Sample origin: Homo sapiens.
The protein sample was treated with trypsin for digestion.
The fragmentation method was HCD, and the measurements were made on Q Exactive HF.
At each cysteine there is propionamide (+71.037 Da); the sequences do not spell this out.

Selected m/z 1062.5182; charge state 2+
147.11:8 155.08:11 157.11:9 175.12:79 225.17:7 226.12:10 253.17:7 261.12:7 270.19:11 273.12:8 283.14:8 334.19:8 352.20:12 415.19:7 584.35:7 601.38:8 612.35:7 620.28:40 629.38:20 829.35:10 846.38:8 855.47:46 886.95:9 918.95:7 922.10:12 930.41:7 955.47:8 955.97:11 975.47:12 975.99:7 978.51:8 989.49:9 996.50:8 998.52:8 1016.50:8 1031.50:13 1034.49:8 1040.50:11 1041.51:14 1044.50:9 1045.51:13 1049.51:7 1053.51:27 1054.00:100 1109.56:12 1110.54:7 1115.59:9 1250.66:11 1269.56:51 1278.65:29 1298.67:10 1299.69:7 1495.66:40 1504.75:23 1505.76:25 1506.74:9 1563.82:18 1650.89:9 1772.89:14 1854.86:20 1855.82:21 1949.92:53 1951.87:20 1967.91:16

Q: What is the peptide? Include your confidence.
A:
1) RLPYVPEPYYPESGWDR	almost certain, 99%

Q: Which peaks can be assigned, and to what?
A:
y1	175.12
y5	620.28
y7	846.38
y10	1269.56
y12	1495.66
y15	1854.86
y16	1967.91
b2	270.19
b5	629.38
b7	855.47
b9	1115.59
b10	1278.65
b12	1504.75
b16	1949.92
b16++	975.47
y1-H2O	157.11
y2-NH3	273.12
y7-NH3	829.35
b2-NH3	253.17
b5-NH3	612.35
a10	1250.66
precursor-H2O++	1053.51
precursor-NH3++	1054.00
internal PY	261.12
b12 iso1	1505.76

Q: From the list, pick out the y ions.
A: y1, y5, y7, y10, y12, y15 and y16.